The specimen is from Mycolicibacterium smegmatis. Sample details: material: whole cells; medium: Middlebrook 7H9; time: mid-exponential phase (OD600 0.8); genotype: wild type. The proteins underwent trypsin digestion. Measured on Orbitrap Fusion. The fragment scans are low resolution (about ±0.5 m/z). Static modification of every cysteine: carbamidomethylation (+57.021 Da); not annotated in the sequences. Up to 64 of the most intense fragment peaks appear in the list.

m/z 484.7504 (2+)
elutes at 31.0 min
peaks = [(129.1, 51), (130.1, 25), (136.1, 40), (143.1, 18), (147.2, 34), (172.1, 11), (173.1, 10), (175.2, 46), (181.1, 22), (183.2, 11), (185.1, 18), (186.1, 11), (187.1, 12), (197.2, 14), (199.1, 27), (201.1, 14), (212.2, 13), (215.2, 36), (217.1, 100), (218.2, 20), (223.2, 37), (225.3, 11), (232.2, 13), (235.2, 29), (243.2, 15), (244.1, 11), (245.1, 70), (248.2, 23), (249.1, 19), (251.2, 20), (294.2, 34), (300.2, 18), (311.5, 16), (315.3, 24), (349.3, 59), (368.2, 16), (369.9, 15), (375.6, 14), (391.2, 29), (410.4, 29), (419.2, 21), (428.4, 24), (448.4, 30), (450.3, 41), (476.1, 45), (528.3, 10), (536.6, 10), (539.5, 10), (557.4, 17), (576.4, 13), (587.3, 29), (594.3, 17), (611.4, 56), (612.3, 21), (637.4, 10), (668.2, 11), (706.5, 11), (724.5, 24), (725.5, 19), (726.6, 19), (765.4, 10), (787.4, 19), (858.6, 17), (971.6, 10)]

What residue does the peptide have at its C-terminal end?
Lysine, i.e. K.

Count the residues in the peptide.
8 residues.

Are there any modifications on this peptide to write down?
The answer is no.

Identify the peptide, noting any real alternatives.
DEIYVTTK
How sure: 0.99
Other possibilities: none found

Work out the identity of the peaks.
129.1 = y1-H2O; 136.1 = Imm-Y; 147.2 = y1; 217.1 = a2; 245.1 = b2; 248.2 = y2; 349.3 = y3; 448.4 = y4; 476.1 = precursor-H2O++; 594.3 = y5-NH3; 611.4 = y5; 612.3 = y5 isotope; 706.5 = y6-H2O; 724.5 = y6